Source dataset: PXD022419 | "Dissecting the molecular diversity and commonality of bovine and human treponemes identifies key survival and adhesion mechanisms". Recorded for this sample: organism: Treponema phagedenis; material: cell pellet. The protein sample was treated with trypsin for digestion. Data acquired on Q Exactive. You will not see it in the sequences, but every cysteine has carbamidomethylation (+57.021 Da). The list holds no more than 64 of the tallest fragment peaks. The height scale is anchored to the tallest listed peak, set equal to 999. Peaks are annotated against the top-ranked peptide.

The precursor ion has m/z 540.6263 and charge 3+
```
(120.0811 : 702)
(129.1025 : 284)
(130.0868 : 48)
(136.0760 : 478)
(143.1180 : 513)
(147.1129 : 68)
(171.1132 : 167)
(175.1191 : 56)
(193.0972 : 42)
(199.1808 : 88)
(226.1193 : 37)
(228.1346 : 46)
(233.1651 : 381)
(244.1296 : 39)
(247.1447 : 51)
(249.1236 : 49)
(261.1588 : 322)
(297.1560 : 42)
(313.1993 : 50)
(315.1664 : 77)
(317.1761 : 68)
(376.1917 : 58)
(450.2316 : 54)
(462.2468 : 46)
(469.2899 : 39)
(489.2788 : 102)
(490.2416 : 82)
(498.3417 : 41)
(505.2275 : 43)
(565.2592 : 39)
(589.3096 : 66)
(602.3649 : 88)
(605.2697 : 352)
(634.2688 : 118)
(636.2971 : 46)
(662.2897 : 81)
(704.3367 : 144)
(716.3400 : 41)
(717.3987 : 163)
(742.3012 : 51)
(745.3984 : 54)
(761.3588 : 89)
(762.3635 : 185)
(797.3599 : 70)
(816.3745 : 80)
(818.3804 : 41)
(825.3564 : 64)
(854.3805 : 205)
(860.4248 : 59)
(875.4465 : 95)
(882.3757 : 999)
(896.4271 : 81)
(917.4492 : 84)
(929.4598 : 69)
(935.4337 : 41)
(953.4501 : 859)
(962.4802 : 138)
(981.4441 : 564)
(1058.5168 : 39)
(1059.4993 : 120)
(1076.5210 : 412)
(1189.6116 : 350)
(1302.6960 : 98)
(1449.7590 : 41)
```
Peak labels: y1 = 147.11 | y2 = 261.16 | y4 = 505.23 | y5 = 634.27 | y6 = 762.36 | y7 = 875.45 | y8 = 962.48 | y9 = 1076.52 | y10 = 1189.61 | y11 = 1302.70 | y12 = 1449.76 | b2 = 171.11 | y1-18 = 129.10 | y1-17 = 130.09 | y2-17 = 244.13 | y9-18 = 1058.52 | y9-17 = 1059.50 | a2 = 143.12 | int. INS-18 = 297.16 | int. INS = 315.17 | imm. F = 120.08
Ranking:
* AVFLINSLKEEN(deam)NK (prob. 0.95)
PTMs: deamidation on N12; Molecular formula: C72H118N18O24; Bond coverage: 11 of 13; From protein: Cell division protein ZapB (FUT82_02840, A0A0B7GXT1); Precursor neutral mass: 1618.857 Da